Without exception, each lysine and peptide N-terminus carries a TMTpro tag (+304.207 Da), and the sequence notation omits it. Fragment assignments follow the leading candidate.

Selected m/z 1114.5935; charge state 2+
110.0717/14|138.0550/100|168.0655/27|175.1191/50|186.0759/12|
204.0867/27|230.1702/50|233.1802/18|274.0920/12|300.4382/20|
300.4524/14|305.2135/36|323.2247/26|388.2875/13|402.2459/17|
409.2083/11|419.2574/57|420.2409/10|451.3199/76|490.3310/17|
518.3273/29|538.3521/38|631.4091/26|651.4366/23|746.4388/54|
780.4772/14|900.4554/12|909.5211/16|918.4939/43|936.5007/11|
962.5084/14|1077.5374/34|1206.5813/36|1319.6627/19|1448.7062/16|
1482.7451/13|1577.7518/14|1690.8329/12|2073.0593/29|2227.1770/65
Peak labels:
* 451.3199 = y1 +K
* 538.3521 = y2 +S
* 651.4366 = y3 +L
* 780.4772 = y4 +E
* 909.5211 = y5 +E
* 1482.7451 = y10
* 419.2574 = b1 +N
* 518.3273 = b2 +V
* 631.4091 = b3 +L
* 746.4388 = b4 +D
* 962.5084 = b6 +SE
* 1077.5374 = b7 +D
* 1206.5813 = b8 +E
* 1319.6627 = b9 +I
* 1448.7062 = b10 +E
* 1577.7518 = b11 +E
* 1690.8329 = b12 +L
* 490.3310 = a2
* 305.2135 = intact tag
Putative peptide: NVLDSEDEIEELSK
Estimated confidence: 99%
Theoretical neutral mass: 2227.1717 Da
Mass error: +0.3 ppm
Matched intensity: 48%
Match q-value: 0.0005
Organism: Homo sapiens
Precursor neutral mass: 2227.172 Da
Order not fixed by the main ion series: S5-E6

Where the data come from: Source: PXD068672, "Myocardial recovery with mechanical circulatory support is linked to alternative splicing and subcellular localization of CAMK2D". This one is from Homo sapiens. Conditions of this sample: material: left ventricular myocardium. Proteolysis was carried out with trypsin. Mass spectrometer: Q Exactive HF-X. Peaks come from MaxQuant's processed lists, in which most multiply charged fragments are given as 1+.